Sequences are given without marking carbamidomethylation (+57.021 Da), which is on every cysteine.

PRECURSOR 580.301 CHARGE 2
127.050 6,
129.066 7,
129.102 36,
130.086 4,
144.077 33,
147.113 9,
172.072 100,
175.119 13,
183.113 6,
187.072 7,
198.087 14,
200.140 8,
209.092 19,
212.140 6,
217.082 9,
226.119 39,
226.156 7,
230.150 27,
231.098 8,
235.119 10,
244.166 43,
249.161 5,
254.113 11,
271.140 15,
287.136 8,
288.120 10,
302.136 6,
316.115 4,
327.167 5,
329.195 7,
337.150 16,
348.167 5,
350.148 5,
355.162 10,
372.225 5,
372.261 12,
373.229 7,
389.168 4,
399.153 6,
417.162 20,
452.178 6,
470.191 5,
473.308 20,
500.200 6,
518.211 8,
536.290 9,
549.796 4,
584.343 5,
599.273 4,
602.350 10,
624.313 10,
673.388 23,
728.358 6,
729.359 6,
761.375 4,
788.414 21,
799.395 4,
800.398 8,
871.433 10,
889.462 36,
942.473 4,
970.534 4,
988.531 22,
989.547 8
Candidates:
1) (carb)-QVTDAETKPK	99%
Modified residues: carbamylation on the N-terminus; Calculated monoisotopic mass: 1158.5881 Da; Intensity explained: 64%; Backbone bonds with an ion: 9 of 9; From protein: Mitotic checkpoint protein BUB3 (BUB3, O43684); Position in protein: 315-324; Order not shown by the fragments: none
Ion assignments: 129.102 y1-H2O+, 130.086 y1-NH3+, 144.077 a1+, 147.113 y1+, 172.072 b1+, 187.072 int(DA), 212.140 int(TK-H2O), 217.082 int(TD), 226.156 y2-H2O+, 230.150 int(TK), 231.098 int(ET), 244.166 y2+, 254.113 b2-NH3+, 271.140 b2+, 288.120 int(TDA), 302.136 int(AET), 316.115 int(DAE), 355.162 b3-NH3+, 372.261 y3+, 417.162 int(TDAE), 470.191 b4-NH3+, 473.308 y4+, 584.343 y5-H2O+, 602.350 y5+, 673.388 y6+, 788.414 y7+, 889.462 y8+, 988.531 y9+

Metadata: The origin of the sample is Homo sapiens. Recorded for this sample: clinical group: histologically normal; time: adult; material: monocytes; extract: basic reversed-phase peptide fractionation; method: basic reversed-phase fractionation, LTQ Orbitrap Elite; fraction: 03. The proteins had been digested by trypsin. Fragmentation mode: HCD.